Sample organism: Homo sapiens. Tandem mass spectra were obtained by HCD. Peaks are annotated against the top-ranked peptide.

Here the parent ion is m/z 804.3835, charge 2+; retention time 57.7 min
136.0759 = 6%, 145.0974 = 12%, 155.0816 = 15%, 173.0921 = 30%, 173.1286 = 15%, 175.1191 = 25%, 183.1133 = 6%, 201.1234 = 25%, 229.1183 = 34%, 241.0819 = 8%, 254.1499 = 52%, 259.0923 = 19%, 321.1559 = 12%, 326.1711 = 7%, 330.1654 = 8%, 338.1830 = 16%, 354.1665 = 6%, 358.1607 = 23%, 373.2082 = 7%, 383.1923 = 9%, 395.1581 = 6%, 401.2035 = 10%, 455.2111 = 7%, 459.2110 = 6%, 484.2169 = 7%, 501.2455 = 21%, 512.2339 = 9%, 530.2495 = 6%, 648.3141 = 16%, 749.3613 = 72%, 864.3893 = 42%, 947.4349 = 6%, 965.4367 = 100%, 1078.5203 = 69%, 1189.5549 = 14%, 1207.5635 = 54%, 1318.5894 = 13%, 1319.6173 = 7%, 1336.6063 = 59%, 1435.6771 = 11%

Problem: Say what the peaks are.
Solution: 175.12 y(1)+ +R, 338.18 y(2)+ +Y, 501.25 y(3)+ +Y, 648.31 y(4)+ +F, 749.36 y(5)+ +T, 864.39 y(6)+ +D, 965.44 y(7)+ +T, 1078.52 y(8)+ +L, 1207.56 y(9)+ +E, 1336.61 y(10)+ +E, 1435.68 y(11)+ +V, 173.09 b(2)+ +AT, 401.20 b(4)+ +VE, 530.25 b(5)+ +E, 321.16 y(2)-NH3+, 484.22 y(3)-NH3+, 947.43 y(7)-H2O+, 1189.55 y(9)-H2O+, 1318.59 y(10)-H2O+, 155.08 b(2)-H2O+, 254.15 b(3)-H2O+, 383.19 b(4)-H2O+, 512.23 b(5)-H2O+, 145.10 a(2)+, 373.21 a(4)+, 173.13 int(TV-CO), 183.11 int(TV-H2O), 201.12 int(TV), 229.12 int(VE), 241.08 int(EE-H2O), 259.09 int(EE), 330.17 int(TVE), 358.16 int(VEE), 459.21 int(TVEE), 136.08 Y immonium

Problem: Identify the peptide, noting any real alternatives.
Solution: ATVEELTDTFYYR [firm, 99%]

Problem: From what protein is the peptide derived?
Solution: Protein THEMIS2 (THEMIS2, Q5TEJ8), residues 526 to 538.

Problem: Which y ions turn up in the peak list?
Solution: y1, y2, y3, y4, y5, y6, y7, y8, y9, y10 and y11.